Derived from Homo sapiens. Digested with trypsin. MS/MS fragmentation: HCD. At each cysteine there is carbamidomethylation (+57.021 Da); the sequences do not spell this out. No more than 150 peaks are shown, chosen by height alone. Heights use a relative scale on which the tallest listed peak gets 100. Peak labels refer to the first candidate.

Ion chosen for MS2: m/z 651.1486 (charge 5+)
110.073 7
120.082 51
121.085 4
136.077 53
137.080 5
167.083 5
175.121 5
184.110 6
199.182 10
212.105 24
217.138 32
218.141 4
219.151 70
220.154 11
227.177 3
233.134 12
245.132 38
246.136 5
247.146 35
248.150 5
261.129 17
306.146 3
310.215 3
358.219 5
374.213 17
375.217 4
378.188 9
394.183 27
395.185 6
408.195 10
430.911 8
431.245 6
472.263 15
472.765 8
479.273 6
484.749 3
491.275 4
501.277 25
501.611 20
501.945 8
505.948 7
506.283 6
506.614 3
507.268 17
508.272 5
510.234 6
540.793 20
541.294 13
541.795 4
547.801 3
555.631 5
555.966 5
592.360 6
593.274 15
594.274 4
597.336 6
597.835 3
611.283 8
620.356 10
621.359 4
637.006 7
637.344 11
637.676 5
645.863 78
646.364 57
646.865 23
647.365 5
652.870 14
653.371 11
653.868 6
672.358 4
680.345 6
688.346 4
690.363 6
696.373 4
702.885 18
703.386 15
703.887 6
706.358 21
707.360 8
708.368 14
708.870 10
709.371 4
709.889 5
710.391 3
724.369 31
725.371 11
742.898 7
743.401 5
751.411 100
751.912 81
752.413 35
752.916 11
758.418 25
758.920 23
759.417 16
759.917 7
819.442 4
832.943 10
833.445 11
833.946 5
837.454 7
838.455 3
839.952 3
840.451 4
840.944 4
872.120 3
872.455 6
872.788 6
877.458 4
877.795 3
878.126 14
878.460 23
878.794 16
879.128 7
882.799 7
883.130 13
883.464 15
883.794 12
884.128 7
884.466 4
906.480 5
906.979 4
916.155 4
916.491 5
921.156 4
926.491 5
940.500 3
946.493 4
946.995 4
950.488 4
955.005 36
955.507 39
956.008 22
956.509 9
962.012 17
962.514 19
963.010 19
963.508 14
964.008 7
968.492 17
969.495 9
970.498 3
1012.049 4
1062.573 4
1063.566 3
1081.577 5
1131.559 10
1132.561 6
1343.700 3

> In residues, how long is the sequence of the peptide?
Its length is 28 residues.

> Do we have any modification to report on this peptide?
Yes, specifically oxidation on M3.

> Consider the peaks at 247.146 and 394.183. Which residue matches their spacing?
Between the peaks lies a gap of 147.037, matching methionine (M) with oxidation, for which the residue mass is 147.035.

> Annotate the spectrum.
175.12 [y1], 690.36 [y6], 472.26 [y8++], 540.79 [y9++], 597.34 [y10++], 645.86 [y11++], 430.91 [y11+++], 702.89 [y12++], 751.41 [y13++], 501.28 [y13+++], 832.94 [y14++], 555.63 [y14+++], 906.48 [y15++], 955.01 [y16++], 637.01 [y16+++], 878.13 [y23+++], 247.15 [b2], 394.18 [b3], 507.27 [b4], 620.36 [b5], 672.36 [b12++], 926.49 [y8-NH3], 637.34 [y11-NH3++], 742.90 [y13-NH3++], 946.49 [y16-NH3++], 219.15 [a2], 479.27 [a4], 592.36 [a5], 184.11 [internal-PN-CO], 199.18 [internal-LL-CO], 212.11 [internal-PN], 217.14 [internal-PF-CO], 227.18 [internal-LL], 233.13 [internal-M(ox)L-CO], 245.13 [internal-PF], 261.13 [internal-M(ox)L], 374.21 [internal-M(ox)LL], 408.20 [internal-PFY], 510.23 [internal-PSSTH], 611.28 [internal-PSSTHT], 110.07 [H immonium], 120.08 [F immonium], 136.08 [Y immonium], 121.09 [F immonium M+1], 137.08 [Y immonium M+1], 218.14 [internal-PF-CO M+1], 220.15 [a2 M+1], 246.14 [internal-PF M+1], 248.15 [b2 M+1], 375.22 [internal-M(ox)LL M+1], 395.19 [b3 M+1], 431.25 [y11+++ M+1], 472.77 [y8++ M+1], 501.61 [y13+++ M+1], 501.95 [y13+++ M+2], 508.27 [b4 M+1], 541.29 [y9++ M+1], 541.80 [y9++ M+2], 555.97 [y14+++ M+1], 597.84 [y10++ M+1], 621.36 [b5 M+1], 646.36 [y11++ M+1], 646.87 [y11++ M+2], 647.37 [y11++ M+3], 703.39 [y12++ M+1], 703.89 [y12++ M+2], 743.40 [y13-NH3++ M+1], 751.91 [y13++ M+1], 752.41 [y13++ M+2], 752.92 [y13++ M+3], 833.45 [y14++ M+1], 833.95 [y14++ M+2], 878.46 [y23+++ M+1], 878.79 [y23+++ M+2], 879.13 [y23+++ M+3], 906.98 [y15++ M+1], 947.00 [y16-NH3++ M+1], 955.51 [y16++ M+1], 956.01 [y16++ M+2], 956.51 [y16++ M+3]

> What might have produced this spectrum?
* FVM(ox)LLPSSTHTIPFYPNPLHPRPFPSSR	0.99

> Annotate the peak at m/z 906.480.
The peak at m/z 906.480 belongs to y15++, i.e. the last 15 residues (FYPNPLHPRPFPSSR), charge 2+.